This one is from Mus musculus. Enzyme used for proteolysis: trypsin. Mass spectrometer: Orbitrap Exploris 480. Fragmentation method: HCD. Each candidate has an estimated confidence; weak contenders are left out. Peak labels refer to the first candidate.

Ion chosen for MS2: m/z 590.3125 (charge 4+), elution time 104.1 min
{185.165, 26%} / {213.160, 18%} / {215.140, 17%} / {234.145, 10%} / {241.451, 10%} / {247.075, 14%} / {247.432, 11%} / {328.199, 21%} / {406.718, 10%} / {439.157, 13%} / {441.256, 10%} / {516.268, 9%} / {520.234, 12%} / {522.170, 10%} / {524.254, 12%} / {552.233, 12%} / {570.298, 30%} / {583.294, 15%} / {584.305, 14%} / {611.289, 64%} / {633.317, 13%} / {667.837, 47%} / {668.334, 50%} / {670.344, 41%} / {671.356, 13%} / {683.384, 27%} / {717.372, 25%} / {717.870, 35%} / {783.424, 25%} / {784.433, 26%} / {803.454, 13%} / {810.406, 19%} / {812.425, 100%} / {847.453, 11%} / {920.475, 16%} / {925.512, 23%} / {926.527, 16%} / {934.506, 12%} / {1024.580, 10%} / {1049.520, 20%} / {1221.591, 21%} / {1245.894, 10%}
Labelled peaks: internal-IV-CO 185.165 | internal-IV 213.160 | y2 234.145 | b7^2+ 406.718 | internal-GDEH 439.157 | b4 441.256 | y14^3+ 516.268 | b5 570.298 | y11^2+ 611.289 | y12^2+ 667.837 | y12^2+ isotope 668.334 | y6 670.344 | b6 683.384 | y13^2+ 717.372 | y13^2+ isotope 717.870 | y7 783.424 | a7 784.433 | b7 812.425 | y8 920.475 | b8 925.512 | b9 1024.580 | y9 1049.520 | y11 1221.591
Potential peptides:
1) VGRQELEIVIGDEHISFTTSK (0.99)
Precursor error: -0.8 ppm; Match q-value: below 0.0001; Neutral mass: 2357.221 Da
Probable second peptide in the scan: GPVREGDVLTLLESER (3+), giving y4 520.234 | y5 633.317 | b8 810.406 | y7 847.453